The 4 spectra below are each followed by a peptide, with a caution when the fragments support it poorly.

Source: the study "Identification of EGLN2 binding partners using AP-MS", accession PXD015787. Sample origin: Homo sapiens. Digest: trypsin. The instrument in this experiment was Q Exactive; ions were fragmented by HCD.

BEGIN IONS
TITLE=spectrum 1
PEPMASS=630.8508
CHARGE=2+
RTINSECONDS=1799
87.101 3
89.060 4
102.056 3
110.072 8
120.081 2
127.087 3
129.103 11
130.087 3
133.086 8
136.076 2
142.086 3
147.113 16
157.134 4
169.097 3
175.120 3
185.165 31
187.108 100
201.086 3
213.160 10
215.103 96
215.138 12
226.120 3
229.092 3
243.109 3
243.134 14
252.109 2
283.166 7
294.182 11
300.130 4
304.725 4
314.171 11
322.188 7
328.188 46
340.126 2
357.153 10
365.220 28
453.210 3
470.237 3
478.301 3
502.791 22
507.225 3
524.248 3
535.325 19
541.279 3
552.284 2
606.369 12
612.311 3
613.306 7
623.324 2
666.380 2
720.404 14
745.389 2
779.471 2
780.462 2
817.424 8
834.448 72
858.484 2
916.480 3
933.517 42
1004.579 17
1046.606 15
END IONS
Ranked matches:
* DVLVNNAGIAFK (confidence 99%)
Share of listed intensity explained: 73%
Explained peaks: F immonium 120.081 | y1-H2O+ 129.103 | y1-NH3+ 130.087 | y1+ 147.113 | int(VL-CO) 185.165 | a2+ 187.108 | int(VL) 213.160 | b2+ 215.103 | int(NN) 229.092 | int(NAG) 243.109 | y2+ 294.182 | int(NNA) 300.130 | b3+ 328.188 | int(NNAG) 357.153 | y3+ 365.220 | y4+ 478.301 | y5+ 535.325 | y7+ 720.404 | y8-NH3+ 817.424 | y8+ 834.448 | y9+ 933.517 | y10+ 1046.606

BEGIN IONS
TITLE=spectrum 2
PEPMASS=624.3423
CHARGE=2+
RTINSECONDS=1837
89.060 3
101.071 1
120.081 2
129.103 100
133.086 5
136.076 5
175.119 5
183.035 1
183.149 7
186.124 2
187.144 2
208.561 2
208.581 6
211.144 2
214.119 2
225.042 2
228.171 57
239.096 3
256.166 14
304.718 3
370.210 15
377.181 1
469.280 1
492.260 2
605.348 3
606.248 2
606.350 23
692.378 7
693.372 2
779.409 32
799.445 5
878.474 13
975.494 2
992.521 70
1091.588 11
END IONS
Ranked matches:
* [Carbamidomethyl]-VVNVSSIMSVR (confidence 80%)
Explained peaks: a1+ 129.103 | y1+ 175.119 | int(VN-CO) 186.124 | int(VN) 214.119 | a2+ 228.171 | b2+ 256.166 | b3+ 370.210 | b4+ 469.280 | y4+ 492.260 | y5+ 605.348 | y6+ 692.378 | y7+ 779.409 | y8+ 878.474 | y9-NH3+ 975.494 | y9+ 992.521 | y10+ 1091.588

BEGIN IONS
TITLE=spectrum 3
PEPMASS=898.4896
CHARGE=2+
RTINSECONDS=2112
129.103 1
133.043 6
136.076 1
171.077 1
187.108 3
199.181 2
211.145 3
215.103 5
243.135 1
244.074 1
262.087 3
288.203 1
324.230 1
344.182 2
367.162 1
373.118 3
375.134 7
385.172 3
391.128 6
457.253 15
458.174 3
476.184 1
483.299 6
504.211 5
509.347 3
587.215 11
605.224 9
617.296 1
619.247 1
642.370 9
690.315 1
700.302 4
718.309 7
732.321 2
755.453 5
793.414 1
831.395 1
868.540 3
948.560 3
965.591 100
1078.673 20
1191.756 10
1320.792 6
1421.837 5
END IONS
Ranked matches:
* DVC[Carbamidomethyl]TELLPLIK[Carbamidomethyl]PQGR (confidence 90%)
Share of listed intensity explained: 92%
Explained peaks: C(cam) immonium 133.043 | a2+ 187.108 | int(LP) 211.145 | b2+ 215.103 | int(EL) 243.135 | int(C[Carbamidomethyl]T-H2O) 244.074 | int(C[Carbamidomethyl]T) 262.087 | int(LLP) 324.230 | int(TEL) 344.182 | int(C[Carbamidomethyl]TE-H2O) 373.118 | b3+ 375.134 | int(C[Carbamidomethyl]TE) 391.128 | y4+ 457.253 | b4-H2O+ 458.174 | b4+ 476.184 | y8++ 483.299 | int(C[Carbamidomethyl]TEL) 504.211 | int(PLIK[Carbamidomethyl]) 509.347 | b5-H2O+ 587.215 | b5+ 605.224 | y5+ 642.370 | a6+ 690.315 | b6-H2O+ 700.302 | b6+ 718.309 | y6+ 755.453 | b7+ 831.395 | y7+ 868.540 | y8-NH3+ 948.560 | y8+ 965.591 | y9+ 1078.673 | y10+ 1191.756 | y11+ 1320.792

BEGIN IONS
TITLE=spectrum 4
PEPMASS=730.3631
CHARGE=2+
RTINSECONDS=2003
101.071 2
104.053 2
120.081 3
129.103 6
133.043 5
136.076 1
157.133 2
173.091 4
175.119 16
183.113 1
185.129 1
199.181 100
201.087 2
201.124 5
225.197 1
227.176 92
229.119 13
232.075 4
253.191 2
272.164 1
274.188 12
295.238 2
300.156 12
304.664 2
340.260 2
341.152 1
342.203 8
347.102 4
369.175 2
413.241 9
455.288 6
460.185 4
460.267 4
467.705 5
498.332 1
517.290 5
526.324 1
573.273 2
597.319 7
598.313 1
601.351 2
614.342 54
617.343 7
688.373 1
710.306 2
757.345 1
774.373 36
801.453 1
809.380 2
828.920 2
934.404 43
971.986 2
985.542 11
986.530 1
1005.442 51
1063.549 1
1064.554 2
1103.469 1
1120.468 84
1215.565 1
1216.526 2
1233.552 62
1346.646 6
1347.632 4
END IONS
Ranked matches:
* ILLN[Deamidated]AC[Carbamidomethyl]C[Carbamidomethyl]PGWVR (confidence 99%)
Share of listed intensity explained: 90%
Explained peaks: C(cam) immonium 133.043 | y1+ 175.119 | a2+ 199.181 | int(LN[Deamidated]-CO) 201.124 | b2+ 227.176 | int(LN[Deamidated]) 229.119 | int(AC[Carbamidomethyl]) 232.075 | y2+ 274.188 | int(LN[Deamidated]A) 300.156 | b3+ 340.260 | int(LLN[Deamidated]) 342.203 | int(N[Deamidated]AC[Carbamidomethyl]) 347.102 | int(LLN[Deamidated]A) 413.241 | b4+ 455.288 | int(LN[Deamidated]AC[Carbamidomethyl]) 460.185 | y3+ 460.267 | y7++ 467.705 | a5+ 498.332 | y4+ 517.290 | b5+ 526.324 | y5-NH3+ 597.319 | y5+ 614.342 | y6-NH3+ 757.345 | y6+ 774.373 | y7+ 934.404 | y8+ 1005.442 | y9+ 1120.468 | y10-NH3+ 1216.526 | y10+ 1233.552 | y11+ 1346.646